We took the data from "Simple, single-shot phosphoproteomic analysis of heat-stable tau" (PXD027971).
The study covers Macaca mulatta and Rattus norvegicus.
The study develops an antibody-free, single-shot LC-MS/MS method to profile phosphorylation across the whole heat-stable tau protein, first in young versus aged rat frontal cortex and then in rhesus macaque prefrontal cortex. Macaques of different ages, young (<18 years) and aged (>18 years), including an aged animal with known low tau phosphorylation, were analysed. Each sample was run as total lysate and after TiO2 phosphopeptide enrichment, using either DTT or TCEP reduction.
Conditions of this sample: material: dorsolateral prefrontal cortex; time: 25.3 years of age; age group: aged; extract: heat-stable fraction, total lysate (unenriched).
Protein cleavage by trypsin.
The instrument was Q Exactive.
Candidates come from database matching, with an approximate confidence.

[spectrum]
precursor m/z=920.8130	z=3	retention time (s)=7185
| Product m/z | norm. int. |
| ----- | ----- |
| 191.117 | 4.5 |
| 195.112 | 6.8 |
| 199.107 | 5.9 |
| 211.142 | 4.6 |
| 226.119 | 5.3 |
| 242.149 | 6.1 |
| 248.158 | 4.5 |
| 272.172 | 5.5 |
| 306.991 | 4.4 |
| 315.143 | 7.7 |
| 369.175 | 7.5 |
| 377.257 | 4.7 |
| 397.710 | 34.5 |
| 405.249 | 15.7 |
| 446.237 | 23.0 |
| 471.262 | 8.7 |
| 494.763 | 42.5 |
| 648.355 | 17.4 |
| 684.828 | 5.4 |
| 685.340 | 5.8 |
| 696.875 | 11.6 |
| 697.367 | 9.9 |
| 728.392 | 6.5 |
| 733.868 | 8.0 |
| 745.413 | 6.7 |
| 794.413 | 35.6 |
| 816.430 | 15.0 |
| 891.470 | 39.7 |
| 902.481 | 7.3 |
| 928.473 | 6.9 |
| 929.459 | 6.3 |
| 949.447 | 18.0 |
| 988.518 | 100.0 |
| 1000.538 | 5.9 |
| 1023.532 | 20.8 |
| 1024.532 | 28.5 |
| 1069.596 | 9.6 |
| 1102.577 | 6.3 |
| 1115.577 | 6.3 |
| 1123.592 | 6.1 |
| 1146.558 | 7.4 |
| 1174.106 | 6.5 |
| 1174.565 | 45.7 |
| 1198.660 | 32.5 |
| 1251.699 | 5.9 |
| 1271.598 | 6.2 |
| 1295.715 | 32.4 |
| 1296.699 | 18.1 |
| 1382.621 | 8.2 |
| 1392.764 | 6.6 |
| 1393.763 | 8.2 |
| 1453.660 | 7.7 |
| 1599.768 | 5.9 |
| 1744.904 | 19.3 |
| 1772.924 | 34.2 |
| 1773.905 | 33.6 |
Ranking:
#1 AGWVDYTRPQPPPPPLPPPPEAQPR (confidence 99%)
Modifications: none | Error: -0.4 ppm | Cleavages seen: 14 of 24 | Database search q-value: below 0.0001 | Precursor neutral mass: 2759.417 Da
Peak identities:
ion	m/z
y9	988.518
b10	1174.565
y9++	494.763
y8	891.470
y7	794.413
y7++	397.710
b16	1772.924
y11	1198.660
y12	1295.715
y8++	446.237
b19-H2O++	1023.532
a16	1744.904
b8	949.447
y12++	648.355
internal PPPL	405.249
y13++	696.875
y6	697.367
y4	471.262
y13 iso1	1393.763
b3	315.143
internal PP	195.112
y14++	745.413
y13	1392.764
y21++	1174.106
b11	1271.598
y2	272.172
b12++	684.828
internal PQ	226.119
internal PL	211.142